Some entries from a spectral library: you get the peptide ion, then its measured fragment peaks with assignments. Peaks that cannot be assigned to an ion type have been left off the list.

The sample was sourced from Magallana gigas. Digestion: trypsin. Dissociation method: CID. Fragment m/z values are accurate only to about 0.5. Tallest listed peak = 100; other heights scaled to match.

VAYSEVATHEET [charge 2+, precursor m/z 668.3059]
515.2 = 2 y4;
544.3 = 2 b10++;
574.3 = 2 y10-H2O++;
608.8 = 41 b11++;
649.3 = 5 b6;
659.3 = 100 precursor-H2O++;
660.0 = 10 precursor-NH3++;
687.4 = 2 y6;
720.3 = 2 b7;
803.3 = 3 b8-H2O;
821.3 = 2 b8;
958.5 = 6 b9;
1087.5 = 5 b10;
1216.6 = 6 b11
Posterior probability: 0.99